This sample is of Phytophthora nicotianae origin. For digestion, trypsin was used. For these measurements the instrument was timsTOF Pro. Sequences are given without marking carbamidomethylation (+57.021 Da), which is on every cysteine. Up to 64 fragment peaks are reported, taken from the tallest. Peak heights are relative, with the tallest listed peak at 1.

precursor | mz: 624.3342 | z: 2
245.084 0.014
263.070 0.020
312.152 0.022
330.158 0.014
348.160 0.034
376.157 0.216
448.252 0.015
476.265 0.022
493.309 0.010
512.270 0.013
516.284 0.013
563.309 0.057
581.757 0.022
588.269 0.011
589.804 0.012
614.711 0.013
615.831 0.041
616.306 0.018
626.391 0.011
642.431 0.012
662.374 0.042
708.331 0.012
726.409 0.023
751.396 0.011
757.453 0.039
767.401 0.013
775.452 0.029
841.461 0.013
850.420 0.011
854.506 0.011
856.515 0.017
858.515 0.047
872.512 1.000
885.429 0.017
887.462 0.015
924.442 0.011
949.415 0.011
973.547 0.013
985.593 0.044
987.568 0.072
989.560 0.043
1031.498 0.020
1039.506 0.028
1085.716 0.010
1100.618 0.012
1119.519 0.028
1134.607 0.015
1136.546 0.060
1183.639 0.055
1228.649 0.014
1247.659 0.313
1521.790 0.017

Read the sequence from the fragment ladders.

The 2+ precursor ion, m/z 624.3342, has neutral mass 1246.654 Da.

y ladder, read from the C-terminal end, beginning with water plus a proton (19.018):
y(n) 476.265: +457.247 = a gap that this step does not resolve
y(n) 563.309: +87.044 = S
y(n) 662.374: +99.065 = V
y(n) 775.452: +113.078 = L/I
y(n) 872.512: +97.060 = P
y(n) 985.593: +113.081 = L/I
y(n) 1100.618: +115.025 = D
Spacing between the final y ion and MH+: 147.04 = M(+15.99)

With a proton (1.007) as the starting point, the b ladder from the N-terminus reads:
b2 263.070: +262.063 = a mass that would fit D + M(+15.99), or M + M
b3 376.157: +113.087 = L/I

So far the sequence reads M[+15.9949]DLPLVS[gap 457.247], with masses in place of the unread parts. Any L could be I.

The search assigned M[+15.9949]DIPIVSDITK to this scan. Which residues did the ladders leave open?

457.247: DITK, 457.254 by calculation
Calculated mass 1246.648 Da; observed 1246.654 Da.

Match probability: 0.99
Ions assigned:
872.512,y8+
1247.659,precursor+
376.157,b3+
563.309,y5+
985.593,y9+
662.374,y6+
757.453,y7-H2O+
348.160,a3+
775.452,y7+
476.265,y4+
263.070,b2+
512.270,internal PIVSD
1100.618,y10+
854.506,y8-H2O+
493.309,y9++